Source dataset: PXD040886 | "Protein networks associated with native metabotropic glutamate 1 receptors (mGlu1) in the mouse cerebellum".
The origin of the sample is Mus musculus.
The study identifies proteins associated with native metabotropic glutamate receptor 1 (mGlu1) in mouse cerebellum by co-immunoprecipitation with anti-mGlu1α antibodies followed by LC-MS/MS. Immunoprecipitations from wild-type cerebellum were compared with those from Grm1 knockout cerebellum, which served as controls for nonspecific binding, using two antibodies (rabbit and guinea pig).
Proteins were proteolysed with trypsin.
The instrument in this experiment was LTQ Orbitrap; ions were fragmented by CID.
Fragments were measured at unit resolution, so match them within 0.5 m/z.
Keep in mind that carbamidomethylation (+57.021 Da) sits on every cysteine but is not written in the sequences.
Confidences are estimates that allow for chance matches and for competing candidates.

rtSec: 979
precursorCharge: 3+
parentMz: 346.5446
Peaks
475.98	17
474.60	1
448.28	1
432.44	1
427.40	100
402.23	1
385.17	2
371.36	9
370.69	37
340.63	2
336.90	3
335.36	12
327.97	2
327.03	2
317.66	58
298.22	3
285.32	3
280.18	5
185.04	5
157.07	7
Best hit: SPLAQRPLR
Posterior probability: 99%
PTMs: none
Molecular formula: C45H80N16O12
Mass error: -2.1 ppm
Explained intensity: 87%
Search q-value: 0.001
Stretches of unproven order: Q5-R6, P7-R9
Fragment assignments: 280.18 -> b(3)-H2O, 285.32 -> y(7)^3, 298.22 -> b(3), 317.66 -> y(8)^3, 335.36 -> y(5)^2, 370.69 -> y(6)^2, 385.17 -> y(3), 427.40 -> y(7)^2, 475.98 -> y(8)^2